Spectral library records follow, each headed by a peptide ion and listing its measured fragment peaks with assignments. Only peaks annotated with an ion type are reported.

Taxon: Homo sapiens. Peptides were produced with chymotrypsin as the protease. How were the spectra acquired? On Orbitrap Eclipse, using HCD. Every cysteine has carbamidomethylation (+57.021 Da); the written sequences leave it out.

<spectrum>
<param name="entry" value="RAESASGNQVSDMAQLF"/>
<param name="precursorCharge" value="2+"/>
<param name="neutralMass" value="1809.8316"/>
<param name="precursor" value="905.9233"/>
<Mz>1202.54 901.41 1000.48 1404.62 972.49 451.21 500.74 1532.68 1376.62 601.77 773.36 602.29 166.09 515.26 1087.52 592.77 279.17 1504.68 200.10 873.42 389.22 659.31 1185.52 242.15 357.18 334.11 405.14 214.15 667.30 331.14 823.39 120.08 247.07 1387.61 444.22</Mz>
<i>100 60 52 42 40 35 35 33 29 26 23 23 21 20 19 19 18 16 16 13 13 12 12 12 11 10 10 9 9 9 9 9 7 7 6</i>
<label>"b12" "b9" "b10" "b14" "a10" "b9++" "b10++" "b15" "a14" "b12++" "b8" "b6" "y1" "b5" "b11" "b12-H2O++" "y2" "a15" "AQ internal" "a9" "y3-H2O" "b7" "b12-NH3" "QL internal" "b3" "SDM internal" "SDMA internal" "QL-CO internal" "b13++" "MAQ internal" "b16++" "immonium F" "DM internal" "b14-NH3" "b4"</label>
</spectrum>
Reliability: confident